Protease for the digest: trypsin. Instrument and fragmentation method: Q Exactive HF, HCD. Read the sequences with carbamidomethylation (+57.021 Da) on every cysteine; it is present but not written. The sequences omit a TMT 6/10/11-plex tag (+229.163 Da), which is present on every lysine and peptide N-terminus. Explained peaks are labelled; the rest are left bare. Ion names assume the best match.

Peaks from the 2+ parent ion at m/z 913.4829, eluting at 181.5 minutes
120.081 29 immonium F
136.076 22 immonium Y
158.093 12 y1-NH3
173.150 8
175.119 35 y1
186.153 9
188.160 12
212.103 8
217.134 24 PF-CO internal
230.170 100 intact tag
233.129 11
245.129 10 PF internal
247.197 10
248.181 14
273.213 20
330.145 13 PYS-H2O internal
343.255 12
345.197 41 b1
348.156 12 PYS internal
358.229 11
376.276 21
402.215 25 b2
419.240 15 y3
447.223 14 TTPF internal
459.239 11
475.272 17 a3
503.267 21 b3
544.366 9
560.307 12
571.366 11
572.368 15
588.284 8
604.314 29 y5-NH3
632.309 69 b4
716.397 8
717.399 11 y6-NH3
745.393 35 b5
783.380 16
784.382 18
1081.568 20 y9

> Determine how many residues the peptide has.
A total of 14 residues.

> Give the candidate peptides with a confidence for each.
DGTELPYSITTPFR
Posterior probability: 99%
Not ruled out: none

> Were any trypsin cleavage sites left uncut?
None were missed.